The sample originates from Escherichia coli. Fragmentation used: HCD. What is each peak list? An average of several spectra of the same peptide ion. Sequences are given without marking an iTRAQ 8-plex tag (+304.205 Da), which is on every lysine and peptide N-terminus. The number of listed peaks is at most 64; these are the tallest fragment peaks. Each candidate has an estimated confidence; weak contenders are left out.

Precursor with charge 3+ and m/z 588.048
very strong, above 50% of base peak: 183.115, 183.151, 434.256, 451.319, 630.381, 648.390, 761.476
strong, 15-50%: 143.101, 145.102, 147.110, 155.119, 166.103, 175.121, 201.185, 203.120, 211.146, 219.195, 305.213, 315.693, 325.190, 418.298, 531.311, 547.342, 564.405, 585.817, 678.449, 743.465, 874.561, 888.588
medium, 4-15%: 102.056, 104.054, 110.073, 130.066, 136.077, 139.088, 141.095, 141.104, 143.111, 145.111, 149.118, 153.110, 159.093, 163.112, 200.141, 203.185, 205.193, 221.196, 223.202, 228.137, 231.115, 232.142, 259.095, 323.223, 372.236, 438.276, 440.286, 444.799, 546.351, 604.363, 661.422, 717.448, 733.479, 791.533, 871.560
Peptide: ELTLLPLNIK, probability 99%
Formula: C68[13C]14H144N18[15N]2O21
Cleavages seen: 9 of 9
Interpreted peaks: 102.056 = immonium E, 183.151 = internal LP-CO, 200.141 = internal LN-CO, 211.146 = internal LP, 228.137 = internal LN, 305.213 = tag ion, 325.190 = internal PLN, 434.256 = b1+, 438.276 = internal LPLN, 444.799 = y5++, 451.319 = y1+, 547.342 = b2+, 564.405 = y2+, 630.381 = b3-H2O+, 648.390 = b3+, 661.422 = y3-NH3+, 678.449 = y3+, 733.479 = a4+, 743.465 = b4-H2O+, 761.476 = b4+, 791.533 = y4+, 871.560 = y5-NH3+, 874.561 = b5+, 888.588 = y5+